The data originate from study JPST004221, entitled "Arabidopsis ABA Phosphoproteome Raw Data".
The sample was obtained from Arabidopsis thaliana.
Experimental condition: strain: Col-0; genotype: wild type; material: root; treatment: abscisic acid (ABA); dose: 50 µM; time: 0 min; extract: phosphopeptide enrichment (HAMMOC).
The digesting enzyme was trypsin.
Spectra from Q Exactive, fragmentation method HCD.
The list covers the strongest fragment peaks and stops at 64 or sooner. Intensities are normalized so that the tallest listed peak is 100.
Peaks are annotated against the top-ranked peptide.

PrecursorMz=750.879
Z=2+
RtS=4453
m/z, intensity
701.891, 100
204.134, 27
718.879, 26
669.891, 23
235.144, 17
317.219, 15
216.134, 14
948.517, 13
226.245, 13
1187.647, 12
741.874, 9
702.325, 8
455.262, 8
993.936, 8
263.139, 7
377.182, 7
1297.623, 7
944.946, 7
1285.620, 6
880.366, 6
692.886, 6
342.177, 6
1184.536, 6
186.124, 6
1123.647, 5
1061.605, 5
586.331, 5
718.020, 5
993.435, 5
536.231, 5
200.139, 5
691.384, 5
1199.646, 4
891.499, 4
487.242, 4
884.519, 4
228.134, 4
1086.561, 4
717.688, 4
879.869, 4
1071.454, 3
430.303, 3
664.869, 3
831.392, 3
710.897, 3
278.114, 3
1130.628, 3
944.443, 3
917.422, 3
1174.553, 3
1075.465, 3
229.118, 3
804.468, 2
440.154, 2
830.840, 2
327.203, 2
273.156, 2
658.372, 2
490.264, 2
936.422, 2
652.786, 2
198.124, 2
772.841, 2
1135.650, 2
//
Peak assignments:
204.134,y2
317.219,y3
430.303,y4
691.384,y6
804.468,y7
891.499,y8
948.517,y9
1061.605,y10
1285.620,y12
216.134,b2
273.156,b3
440.154,b4
1071.454,b10
536.231,b10 2+
1184.536,b11
1297.623,b12
186.124,y2-H2O
884.519,y9-CH4SO
1130.628,y11-H3PO4
1187.647,y12-H3PO4
658.372,y13-H3PO4 2+
198.124,b2-H2O
342.177,b4-H3PO4
455.262,b5-H3PO4
487.242,b10-H3PO4 2+
1086.561,b11-H3PO4
1199.646,b12-H3PO4
701.891,precursor-H3PO4 2+
718.879,precursor-CH4SO 2+
741.874,precursor-H2O 2+
200.139,int(LN-CO)
228.134,int(LN)
Best candidate: SKGS(ph)LGSLNM(ox)IIGK
Estimated confidence: 0.99
Lower-ranked matches: none found
Theoretical neutral mass: 1499.7419 Da | Cleavages seen: 10 of 13 | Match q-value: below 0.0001 | Order not fixed by the main ion series: S1-K2, N9-M10, G13-K14